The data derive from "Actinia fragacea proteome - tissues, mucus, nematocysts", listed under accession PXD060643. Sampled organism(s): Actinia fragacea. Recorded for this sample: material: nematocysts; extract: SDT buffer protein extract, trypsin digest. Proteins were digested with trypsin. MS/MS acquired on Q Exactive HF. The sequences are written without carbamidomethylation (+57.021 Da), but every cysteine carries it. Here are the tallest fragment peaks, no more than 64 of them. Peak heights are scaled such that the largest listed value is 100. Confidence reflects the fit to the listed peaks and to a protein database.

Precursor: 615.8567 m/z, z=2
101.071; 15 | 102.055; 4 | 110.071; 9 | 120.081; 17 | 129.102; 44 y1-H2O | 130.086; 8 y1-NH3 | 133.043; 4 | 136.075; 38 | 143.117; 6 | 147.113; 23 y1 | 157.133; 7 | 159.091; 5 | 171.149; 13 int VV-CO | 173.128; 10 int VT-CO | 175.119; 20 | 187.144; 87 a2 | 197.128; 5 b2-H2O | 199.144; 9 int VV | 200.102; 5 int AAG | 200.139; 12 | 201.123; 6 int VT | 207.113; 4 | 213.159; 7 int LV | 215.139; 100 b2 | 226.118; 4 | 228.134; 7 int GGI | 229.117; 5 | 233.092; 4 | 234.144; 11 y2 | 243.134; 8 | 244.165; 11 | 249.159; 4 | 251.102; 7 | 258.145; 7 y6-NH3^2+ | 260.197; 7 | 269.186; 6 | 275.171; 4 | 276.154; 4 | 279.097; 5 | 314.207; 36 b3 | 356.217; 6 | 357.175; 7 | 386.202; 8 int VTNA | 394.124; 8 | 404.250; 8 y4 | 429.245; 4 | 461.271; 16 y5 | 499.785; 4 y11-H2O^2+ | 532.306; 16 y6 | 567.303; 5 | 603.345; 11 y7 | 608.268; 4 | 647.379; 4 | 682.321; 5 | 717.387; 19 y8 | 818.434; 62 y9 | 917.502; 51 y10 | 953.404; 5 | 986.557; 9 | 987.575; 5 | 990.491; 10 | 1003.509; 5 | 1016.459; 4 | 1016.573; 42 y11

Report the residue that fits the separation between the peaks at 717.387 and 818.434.
A difference of 101.047 is observed; it matches threonine (T), residue mass 101.048.

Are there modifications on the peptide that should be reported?
Negative.

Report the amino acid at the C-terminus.
Lysine (K)

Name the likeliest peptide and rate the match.
TLVVTNAAGGISK, confident, 99%

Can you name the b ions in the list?
b2 and b3.

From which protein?
Purine nucleoside phosphorylase (LOC116289729, A0A6P8H7X1, Actinia tenebrosa), residues 151 to 163.